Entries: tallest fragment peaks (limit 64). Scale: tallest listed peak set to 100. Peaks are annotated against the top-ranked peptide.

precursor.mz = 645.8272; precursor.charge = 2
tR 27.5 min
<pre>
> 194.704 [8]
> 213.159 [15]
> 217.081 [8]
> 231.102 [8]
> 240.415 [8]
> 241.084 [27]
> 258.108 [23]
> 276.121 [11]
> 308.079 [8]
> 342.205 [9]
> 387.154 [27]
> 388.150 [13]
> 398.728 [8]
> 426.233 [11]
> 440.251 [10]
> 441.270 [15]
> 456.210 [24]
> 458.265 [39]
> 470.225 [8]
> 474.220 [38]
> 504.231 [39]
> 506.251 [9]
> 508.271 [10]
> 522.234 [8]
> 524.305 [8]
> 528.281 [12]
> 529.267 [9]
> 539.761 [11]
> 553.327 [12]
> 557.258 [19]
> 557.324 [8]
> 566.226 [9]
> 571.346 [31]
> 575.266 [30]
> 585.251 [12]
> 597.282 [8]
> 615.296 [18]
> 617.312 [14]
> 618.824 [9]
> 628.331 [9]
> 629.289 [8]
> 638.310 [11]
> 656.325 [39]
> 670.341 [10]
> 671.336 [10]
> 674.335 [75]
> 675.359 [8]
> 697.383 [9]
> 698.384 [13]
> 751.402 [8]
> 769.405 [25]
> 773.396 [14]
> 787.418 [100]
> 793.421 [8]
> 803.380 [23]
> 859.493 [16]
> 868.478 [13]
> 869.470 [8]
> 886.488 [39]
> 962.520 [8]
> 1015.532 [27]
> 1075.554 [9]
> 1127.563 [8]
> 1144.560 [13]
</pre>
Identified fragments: y2 +EQ 276.12 | y4 +VE 504.23 | y5 +I 617.31 | b2 +SE 217.08 | b4 +KE 474.22 | b5 +T 575.27 | b6 +V 674.34 | b7 +I 787.42 | b8 +V 886.49 | b9 +E 1015.53 | b9++ 508.27 | b10 +E 1144.56 | y2-H2O 258.11 | y3-H2O 387.15 | y9-NH3++ 529.27 | b4-H2O 456.21 | b5-H2O 557.26 | b6-H2O 656.33 | b7-H2O 769.41 | b8-H2O 868.48 | b8-NH3 869.47 | b10-NH3 1127.56 | internal VI 213.16 | internal IVE 342.21 | internal VIVE 441.27
Top candidate: SEKETVIVEEQ
Match confidence: very strong
Modifications: none
Mass error: +3.7 ppm
Intensity explained: 58%
Specificity: one end was not made by the enzyme
Order not fixed by the main ion series: S1-E2, K3-E4

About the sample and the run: The biological material was derived from Homo sapiens. Experimental condition: material: cerebral cortex; clinical group: Alzheimer disease; extract: sarkosyl-insoluble fraction. Proteolysis: trypsin. Run on timsTOF Pro.